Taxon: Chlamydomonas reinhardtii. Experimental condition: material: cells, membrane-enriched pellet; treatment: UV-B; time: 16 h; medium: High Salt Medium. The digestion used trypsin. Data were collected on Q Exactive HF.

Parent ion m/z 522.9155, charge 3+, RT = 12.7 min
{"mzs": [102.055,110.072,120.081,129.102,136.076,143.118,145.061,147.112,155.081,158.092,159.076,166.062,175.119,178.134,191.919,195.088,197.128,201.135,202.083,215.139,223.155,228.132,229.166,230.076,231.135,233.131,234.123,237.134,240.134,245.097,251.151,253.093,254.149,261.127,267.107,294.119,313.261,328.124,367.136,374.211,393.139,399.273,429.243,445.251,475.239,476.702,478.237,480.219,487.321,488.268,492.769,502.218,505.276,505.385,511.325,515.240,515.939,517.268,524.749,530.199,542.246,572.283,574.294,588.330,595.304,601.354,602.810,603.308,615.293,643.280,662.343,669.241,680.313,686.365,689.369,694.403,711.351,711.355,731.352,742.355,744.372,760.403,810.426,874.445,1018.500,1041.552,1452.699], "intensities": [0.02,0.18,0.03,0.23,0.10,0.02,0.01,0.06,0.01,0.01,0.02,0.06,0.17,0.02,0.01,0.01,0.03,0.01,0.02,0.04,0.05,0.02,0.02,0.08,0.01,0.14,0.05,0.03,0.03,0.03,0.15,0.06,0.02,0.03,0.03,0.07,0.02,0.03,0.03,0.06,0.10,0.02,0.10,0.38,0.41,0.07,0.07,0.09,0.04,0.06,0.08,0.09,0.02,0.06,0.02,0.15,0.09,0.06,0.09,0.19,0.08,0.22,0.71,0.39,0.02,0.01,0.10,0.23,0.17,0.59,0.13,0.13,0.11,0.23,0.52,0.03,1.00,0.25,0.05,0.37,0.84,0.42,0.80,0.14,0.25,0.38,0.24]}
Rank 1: M(ox)LGGSSGSNATLYHR, probability 0.99
Molecular formula: C64H103N21O23S
Monoisotopic mass: 1565.7256 Da
Precursor error: -0.6 ppm
Cleavages seen: 8 of 14
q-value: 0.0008
From protein: Fatty acid photodecarboxylase, chloroplastic (FAP, A8JHB7)
Protein's organism: Chlamydomonas reinhardtii
Measured neutral mass: 1565.725 Da
Residues the ladder does not order: M1-L2, G3-S6, G7-S8, Y13-H14
Ion assignments: 689.369 [y5], 760.403 [y6], 475.239 [y3], 588.330 [y4], 1018.500 [y9], 110.072 [immonium H], 175.119 [y1], 874.445 [y7], 233.131 [a2], 136.076 [immonium Y], 261.127 [b2], 197.128 [b2-CH4SO], 254.149 [b3-CH4SO], 202.083 [int. GGS], 228.132 [int. LGG], 158.092 [y1-NH3]
Likely co-fragmented peptide: LHDNYIVHEAAQR (3+), giving 251.151 [b2], 374.211 [y3], 445.251 [y4], 480.219 [b4], 574.294 [y5], 643.280 [b5], 711.351 [y6], 1452.699 [y12]